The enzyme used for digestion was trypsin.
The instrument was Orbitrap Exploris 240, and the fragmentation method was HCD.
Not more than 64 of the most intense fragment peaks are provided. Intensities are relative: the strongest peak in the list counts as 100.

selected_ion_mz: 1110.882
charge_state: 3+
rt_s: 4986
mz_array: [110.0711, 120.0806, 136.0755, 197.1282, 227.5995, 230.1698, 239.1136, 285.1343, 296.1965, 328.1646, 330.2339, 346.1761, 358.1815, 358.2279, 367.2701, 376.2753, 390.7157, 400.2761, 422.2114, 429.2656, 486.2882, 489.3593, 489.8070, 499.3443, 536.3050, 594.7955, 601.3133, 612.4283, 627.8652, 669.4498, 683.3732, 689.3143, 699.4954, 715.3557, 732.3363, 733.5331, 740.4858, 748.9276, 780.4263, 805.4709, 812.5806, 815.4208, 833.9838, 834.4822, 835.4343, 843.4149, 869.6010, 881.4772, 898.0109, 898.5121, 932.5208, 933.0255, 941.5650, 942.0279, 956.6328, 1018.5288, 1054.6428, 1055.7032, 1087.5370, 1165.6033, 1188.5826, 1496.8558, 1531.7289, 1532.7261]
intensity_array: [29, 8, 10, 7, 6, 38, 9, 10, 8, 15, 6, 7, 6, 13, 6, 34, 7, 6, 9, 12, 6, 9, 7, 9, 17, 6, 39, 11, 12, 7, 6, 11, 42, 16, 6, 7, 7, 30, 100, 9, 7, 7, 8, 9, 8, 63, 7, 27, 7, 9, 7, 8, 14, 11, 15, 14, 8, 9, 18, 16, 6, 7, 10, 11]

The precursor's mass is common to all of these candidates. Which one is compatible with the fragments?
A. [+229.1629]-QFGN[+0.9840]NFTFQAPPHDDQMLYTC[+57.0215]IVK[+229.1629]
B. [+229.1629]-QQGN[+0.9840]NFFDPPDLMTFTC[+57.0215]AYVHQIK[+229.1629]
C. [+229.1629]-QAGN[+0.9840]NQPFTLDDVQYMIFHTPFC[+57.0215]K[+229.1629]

C, namely [+229.1629]-QAGN[+0.9840]NQPFTLDDVQYMIFHTPFC[+57.0215]K[+229.1629]. Matched b and y ions stand at 2 for A, 4 for B and 17 for C.

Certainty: confident, 98%
Peak labels:
* 780.4263 = y4
* 843.4149 = b6
* 601.3133 = b4
* 230.1698 = whole tag
* 376.2753 = y1
* 110.0711 = imm(H)
* 881.4772 = y5
* 1087.5370 = b8
* 536.3050 = y2
* 715.3557 = b5
* 1165.6033 = y7
* 328.1646 = int. PFT-H2O
* 1018.5288 = y6
* 358.2279 = b1
* 429.2656 = b2
* 689.3143 = int. PFTLDD
* 1532.7261 = b12 13C
* 136.0755 = imm(Y)
* 1531.7289 = b12
* 285.1343 = int. FH
* 239.1136 = int. HT
* 120.0806 = imm(F)
* 390.7157 = y4^2+
* 815.4208 = a6
* 346.1761 = int. PFT
* 1188.5826 = b9
* 330.2339 = a1
* 683.3732 = y3
* 486.2882 = b3